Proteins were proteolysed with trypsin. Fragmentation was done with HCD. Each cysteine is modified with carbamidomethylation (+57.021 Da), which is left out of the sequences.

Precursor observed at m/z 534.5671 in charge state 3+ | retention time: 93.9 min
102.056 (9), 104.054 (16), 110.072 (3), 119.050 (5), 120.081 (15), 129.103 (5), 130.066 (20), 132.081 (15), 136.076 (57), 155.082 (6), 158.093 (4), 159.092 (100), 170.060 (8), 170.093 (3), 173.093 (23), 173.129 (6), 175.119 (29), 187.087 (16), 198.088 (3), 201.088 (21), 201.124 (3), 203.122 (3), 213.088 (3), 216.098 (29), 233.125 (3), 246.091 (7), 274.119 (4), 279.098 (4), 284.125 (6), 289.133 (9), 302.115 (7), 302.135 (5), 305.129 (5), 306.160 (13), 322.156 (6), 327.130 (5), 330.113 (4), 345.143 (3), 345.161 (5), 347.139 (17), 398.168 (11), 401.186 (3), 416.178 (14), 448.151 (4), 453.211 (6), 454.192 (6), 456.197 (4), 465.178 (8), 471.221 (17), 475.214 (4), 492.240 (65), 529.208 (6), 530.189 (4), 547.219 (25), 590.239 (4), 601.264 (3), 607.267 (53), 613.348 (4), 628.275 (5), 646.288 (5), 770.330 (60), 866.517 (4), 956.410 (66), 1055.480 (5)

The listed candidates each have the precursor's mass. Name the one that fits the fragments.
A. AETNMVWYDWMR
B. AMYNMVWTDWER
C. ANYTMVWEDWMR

Option: A; peptide: AETNMVWYDWMR. Matched b and y ions: 12 for A, 1 for B and 4 for C.

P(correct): 0.99
Peaks accounted for:
y1	175.119
y2	306.160
y3	492.240
y4	607.267
y5	770.330
y6	956.410
y7	1055.480
b2	201.088
b3	302.135
b4	416.178
b5	547.219
b6	646.288
y1-NH3	158.093
y2-NH3	289.133
y3-NH3	475.214
y4-NH3	590.239
b3-H2O	284.125
b4-H2O	398.168
b5-H2O	529.208
b5-NH3	530.189
b6-H2O	628.275
a2	173.093
int(TN-H2O)	198.088
int(TN)	216.098
int(NM)	246.091
int(DW-CO)	274.119
int(YD)	279.098
int(DW)	302.115
int(ETN-H2O)	327.130
int(ETN)	345.143
int(NMV)	345.161
int(TNM)	347.139
int(WYD)	465.178
imm E	102.056
imm M	104.054
imm Y	136.076
imm W	159.092